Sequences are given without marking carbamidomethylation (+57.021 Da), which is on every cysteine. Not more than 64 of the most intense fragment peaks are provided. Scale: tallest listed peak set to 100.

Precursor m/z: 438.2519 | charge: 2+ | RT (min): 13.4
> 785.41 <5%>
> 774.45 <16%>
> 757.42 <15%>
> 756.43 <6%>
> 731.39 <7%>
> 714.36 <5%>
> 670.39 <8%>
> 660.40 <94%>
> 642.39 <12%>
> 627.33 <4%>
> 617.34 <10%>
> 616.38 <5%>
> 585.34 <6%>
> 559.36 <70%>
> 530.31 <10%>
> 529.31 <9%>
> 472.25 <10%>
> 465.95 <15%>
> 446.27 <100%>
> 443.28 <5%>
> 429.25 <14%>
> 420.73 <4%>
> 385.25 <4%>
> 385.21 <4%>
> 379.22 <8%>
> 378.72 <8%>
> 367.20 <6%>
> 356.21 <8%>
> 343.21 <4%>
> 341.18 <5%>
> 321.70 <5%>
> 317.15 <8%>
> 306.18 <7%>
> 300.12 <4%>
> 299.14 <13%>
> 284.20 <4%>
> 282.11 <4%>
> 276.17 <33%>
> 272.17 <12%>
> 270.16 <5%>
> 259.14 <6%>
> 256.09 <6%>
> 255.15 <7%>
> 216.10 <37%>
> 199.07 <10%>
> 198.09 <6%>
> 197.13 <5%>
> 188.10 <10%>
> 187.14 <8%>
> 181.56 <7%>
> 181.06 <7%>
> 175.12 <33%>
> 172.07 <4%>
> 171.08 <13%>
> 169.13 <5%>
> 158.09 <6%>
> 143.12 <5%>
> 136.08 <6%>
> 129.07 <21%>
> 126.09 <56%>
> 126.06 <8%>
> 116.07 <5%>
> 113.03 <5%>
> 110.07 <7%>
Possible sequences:
1. TNTLK(ac)TR	99%
Calculated monoisotopic mass: 874.4872 Da; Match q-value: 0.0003; Precursor neutral mass: 874.489 Da
Peak identities:
> 785.41 <5%> = none
> 774.45 <16%> = y6
> 757.42 <15%> = y6-17
> 756.43 <6%> = y6-18
> 731.39 <7%> = none
> 714.36 <5%> = none
> 670.39 <8%> = none
> 660.40 <94%> = y5
> 642.39 <12%> = y5-18
> 627.33 <4%> = none
> 617.34 <10%> = none
> 616.38 <5%> = none
> 585.34 <6%> = none
> 559.36 <70%> = y4
> 530.31 <10%> = none
> 529.31 <9%> = none
> 472.25 <10%> = none
> 465.95 <15%> = none
> 446.27 <100%> = y3
> 443.28 <5%> = none
> 429.25 <14%> = precursor-18^2+
> 420.73 <4%> = none
> 385.25 <4%> = TLK(ac) internal
> 385.21 <4%> = none
> 379.22 <8%> = y6-17^2+
> 378.72 <8%> = y6-18^2+
> 367.20 <6%> = none
> 356.21 <8%> = none
> 343.21 <4%> = none
> 341.18 <5%> = none
> 321.70 <5%> = y5-18^2+
> 317.15 <8%> = b3
> 306.18 <7%> = none
> 300.12 <4%> = b3-17
> 299.14 <13%> = b3-18
> 284.20 <4%> = LK(ac) internal
> 282.11 <4%> = none
> 276.17 <33%> = y2
> 272.17 <12%> = none
> 270.16 <5%> = none
> 259.14 <6%> = y2-17
> 256.09 <6%> = none
> 255.15 <7%> = none
> 216.10 <37%> = b2
> 199.07 <10%> = b2-17
> 198.09 <6%> = b2-18
> 197.13 <5%> = none
> 188.10 <10%> = a2
> 187.14 <8%> = none
> 181.56 <7%> = none
> 181.06 <7%> = none
> 175.12 <33%> = y1
> 172.07 <4%> = none
> 171.08 <13%> = none
> 169.13 <5%> = none
> 158.09 <6%> = y1-17
> 143.12 <5%> = imm. K(ac)
> 136.08 <6%> = none
> 129.07 <21%> = none
> 126.09 <56%> = imm. K(ac)-17
> 126.06 <8%> = none
> 116.07 <5%> = none
> 113.03 <5%> = none
> 110.07 <7%> = none

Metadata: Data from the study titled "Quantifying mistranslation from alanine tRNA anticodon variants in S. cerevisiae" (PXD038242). The material is from Saccharomyces cerevisiae. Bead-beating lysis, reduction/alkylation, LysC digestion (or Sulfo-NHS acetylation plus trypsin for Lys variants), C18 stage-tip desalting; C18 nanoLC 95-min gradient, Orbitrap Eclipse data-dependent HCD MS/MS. Conditions of this sample: material: cells; medium: medium lacking leucine and uracil. Protein cleavage by trypsin. Precursors were fragmented using HCD; instrument: Orbitrap Eclipse.